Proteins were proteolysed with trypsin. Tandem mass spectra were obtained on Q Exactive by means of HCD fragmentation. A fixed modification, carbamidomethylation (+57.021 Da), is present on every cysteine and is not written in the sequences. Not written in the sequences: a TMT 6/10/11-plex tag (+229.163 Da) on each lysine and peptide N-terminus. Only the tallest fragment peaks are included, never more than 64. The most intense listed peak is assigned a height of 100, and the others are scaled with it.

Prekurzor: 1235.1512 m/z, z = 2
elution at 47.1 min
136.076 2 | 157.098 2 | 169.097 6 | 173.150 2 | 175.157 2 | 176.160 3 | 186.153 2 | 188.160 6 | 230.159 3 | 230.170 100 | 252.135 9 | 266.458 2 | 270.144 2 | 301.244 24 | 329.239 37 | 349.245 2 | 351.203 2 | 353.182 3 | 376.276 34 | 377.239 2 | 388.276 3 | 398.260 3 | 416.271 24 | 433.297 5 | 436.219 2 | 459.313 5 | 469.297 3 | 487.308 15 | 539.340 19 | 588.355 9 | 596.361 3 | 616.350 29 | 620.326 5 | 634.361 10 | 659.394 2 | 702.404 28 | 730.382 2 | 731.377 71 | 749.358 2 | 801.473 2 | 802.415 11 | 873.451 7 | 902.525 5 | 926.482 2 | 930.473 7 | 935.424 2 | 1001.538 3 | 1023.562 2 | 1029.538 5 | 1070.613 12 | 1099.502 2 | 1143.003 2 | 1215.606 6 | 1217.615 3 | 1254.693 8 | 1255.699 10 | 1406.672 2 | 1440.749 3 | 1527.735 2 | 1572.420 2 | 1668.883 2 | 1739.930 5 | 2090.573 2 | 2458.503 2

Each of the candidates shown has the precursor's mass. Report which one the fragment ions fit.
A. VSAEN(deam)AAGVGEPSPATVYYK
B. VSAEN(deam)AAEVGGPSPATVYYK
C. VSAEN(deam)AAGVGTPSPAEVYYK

Option A, VSAEN(deam)AAGVGEPSPATVYYK. Matching b and y ions: 18 for A, 15 for B and 15 for C.

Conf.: secure, 99%
Labelled peaks: 230.170 [tag ion], 731.377 [b5], 329.239 [b1], 376.276 [y1], 616.350 [b4], 702.404 [y3], 416.271 [b2], 301.244 [a1], 539.340 [y2], 487.308 [b3], 1070.613 [y7], 802.415 [b6], 1255.699 [y9 13C], 588.355 [a4], 252.135 [int PAT-H2O], 1254.693 [y9], 930.473 [b8], 873.451 [b7], 1215.606 [b11], 169.097 [int PA], 1029.538 [b9], 459.313 [a3], 902.525 [y5], 469.297 [b3-H2O], 1440.749 [y11], 353.182 [int PSPA], 398.260 [b2-H2O], 388.276 [a2], 801.473 [y4], 157.098 [int GV], 136.076 [imm Y], 270.144 [int PAT]